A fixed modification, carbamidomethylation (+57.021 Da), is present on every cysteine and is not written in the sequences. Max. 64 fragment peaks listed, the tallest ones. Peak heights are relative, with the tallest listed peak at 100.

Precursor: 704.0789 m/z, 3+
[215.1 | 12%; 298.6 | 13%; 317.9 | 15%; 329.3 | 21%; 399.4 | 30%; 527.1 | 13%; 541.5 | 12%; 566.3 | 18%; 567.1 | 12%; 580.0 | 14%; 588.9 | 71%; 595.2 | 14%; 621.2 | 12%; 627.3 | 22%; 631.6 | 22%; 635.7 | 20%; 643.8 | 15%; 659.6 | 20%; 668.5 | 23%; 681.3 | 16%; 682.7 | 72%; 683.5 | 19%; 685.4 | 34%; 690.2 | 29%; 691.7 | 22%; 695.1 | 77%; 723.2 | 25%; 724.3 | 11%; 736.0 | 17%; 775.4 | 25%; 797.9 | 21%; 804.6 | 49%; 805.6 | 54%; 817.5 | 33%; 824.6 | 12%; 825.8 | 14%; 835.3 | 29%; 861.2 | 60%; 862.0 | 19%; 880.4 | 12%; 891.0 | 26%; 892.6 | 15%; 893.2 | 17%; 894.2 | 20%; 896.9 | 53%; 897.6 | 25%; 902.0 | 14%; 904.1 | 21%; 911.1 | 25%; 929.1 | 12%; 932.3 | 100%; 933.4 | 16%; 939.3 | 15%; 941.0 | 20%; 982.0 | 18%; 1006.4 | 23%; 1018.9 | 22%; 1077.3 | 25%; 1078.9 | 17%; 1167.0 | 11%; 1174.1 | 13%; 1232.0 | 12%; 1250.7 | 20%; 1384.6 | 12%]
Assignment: M[+15.9949]VAAICIAPVILANAGLLKR - good, 90%
Elemental formula: C94H168N26O24S2
Error: -0.8 ppm
Explained intensity: 21%
Source protein: Protease I (C8U37_109108, A0A2T5IKJ5)
Residues: 97-116
Organism: Trichococcus patagoniensis
Precursor neutral mass: 2109.215 Da
Interpreted peaks:
317.9  b_3
329.3  y_6^2+
668.5  y_13^2+
775.4  b_7
861.2  y_16^2+
896.9  y_17^2+
932.3  y_18^2+
982.0  y_19^2+
1250.7  b_12-18

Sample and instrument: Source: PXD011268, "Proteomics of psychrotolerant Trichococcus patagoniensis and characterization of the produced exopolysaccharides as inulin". organism=Trichococcus patagoniensis. Sample details: strain: DSM 18806T; material: cells; treatment: growth at 0 °C; extract: French press lysate, in-gel tryptic digest; fraction: gel slice d. Digestion was done with trypsin. Setup: LTQ Orbitrap, CID. Fragment masses are of low resolution, good to about 0.5 m/z.